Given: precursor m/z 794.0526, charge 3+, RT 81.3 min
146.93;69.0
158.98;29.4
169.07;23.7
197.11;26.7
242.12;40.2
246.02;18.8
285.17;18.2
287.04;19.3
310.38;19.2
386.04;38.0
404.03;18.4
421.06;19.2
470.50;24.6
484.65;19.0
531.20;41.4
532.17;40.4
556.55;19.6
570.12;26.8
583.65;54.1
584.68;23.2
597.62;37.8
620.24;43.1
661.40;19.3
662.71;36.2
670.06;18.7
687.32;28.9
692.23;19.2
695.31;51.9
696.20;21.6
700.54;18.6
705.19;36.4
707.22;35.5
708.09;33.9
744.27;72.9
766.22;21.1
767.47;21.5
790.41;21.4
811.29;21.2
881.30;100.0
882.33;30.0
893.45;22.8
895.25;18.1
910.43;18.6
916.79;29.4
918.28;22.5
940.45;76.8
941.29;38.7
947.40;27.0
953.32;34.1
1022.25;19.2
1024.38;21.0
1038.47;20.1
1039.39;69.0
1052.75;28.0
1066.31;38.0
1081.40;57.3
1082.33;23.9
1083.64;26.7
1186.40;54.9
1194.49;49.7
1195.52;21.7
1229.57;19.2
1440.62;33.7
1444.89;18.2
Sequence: LKPANGDDVNGLM[Oxidation]SADAYKASVGA 0.99
Modifications: oxidation on M13 | Elemental formula: C100H162N28O37S | Calculated mass: 2379.1376 Da | Cleavages seen: 13 of 23 | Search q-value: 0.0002 | Source protein: Glycine cleavage system H protein (gcvH, Q0K5P4) | Residues: 103-126 | Taxon: Cupriavidus necator
Fragment ions:
146.93;69.0 (y2)
158.98;29.4 (unknown)
169.07;23.7 (unknown)
197.11;26.7 (unknown)
242.12;40.2 (b2)
246.02;18.8 (y3)
285.17;18.2 (unknown)
287.04;19.3 (unknown)
310.38;19.2 (unknown)
386.04;38.0 (unknown)
404.03;18.4 (y5)
421.06;19.2 (unknown)
470.50;24.6 (unknown)
484.65;19.0 (unknown)
531.20;41.4 (unknown)
532.17;40.4 (y6)
556.55;19.6 (unknown)
570.12;26.8 (unknown)
583.65;54.1 (unknown)
584.68;23.2 (unknown)
597.62;37.8 (b12^2+)
620.24;43.1 (unknown)
661.40;19.3 (unknown)
662.71;36.2 (unknown)
670.06;18.7 (unknown)
687.32;28.9 (unknown)
692.23;19.2 (unknown)
695.31;51.9 (y7)
696.20;21.6 (unknown)
700.54;18.6 (unknown)
705.19;36.4 (unknown)
707.22;35.5 (unknown)
708.09;33.9 (unknown)
744.27;72.9 (unknown)
766.22;21.1 (y8)
767.47;21.5 (unknown)
790.41;21.4 (unknown)
811.29;21.2 (b8)
881.30;100.0 (y9)
882.33;30.0 (y9 M+1)
893.45;22.8 (unknown)
895.25;18.1 (unknown)
910.43;18.6 (b9)
916.79;29.4 (unknown)
918.28;22.5 (unknown)
940.45;76.8 (unknown)
941.29;38.7 (unknown)
947.40;27.0 (unknown)
953.32;34.1 (unknown)
1022.25;19.2 (unknown)
1024.38;21.0 (b10 or b20^2+)
1038.47;20.1 (unknown)
1039.39;69.0 (y11)
1052.75;28.0 (unknown)
1066.31;38.0 (unknown)
1081.40;57.3 (b11)
1082.33;23.9 (b11 M+1)
1083.64;26.7 (unknown)
1186.40;54.9 (y12)
1194.49;49.7 (b12)
1195.52;21.7 (b12 M+1)
1229.57;19.2 (unknown)
1440.62;33.7 (unknown)
1444.89;18.2 (unknown)

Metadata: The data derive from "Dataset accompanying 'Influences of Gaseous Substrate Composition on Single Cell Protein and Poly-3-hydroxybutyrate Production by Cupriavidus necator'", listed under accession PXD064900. The sample was prepared from Cupriavidus necator H16. Experimental condition: strain: H16 (ATCC 17699); material: cell pellet; medium: defined minimal medium DSM 55 modified. The proteins underwent trypsin digestion. Instrument = Orbitrap Fusion Lumos. Fragment tolerance: 0.5 m/z.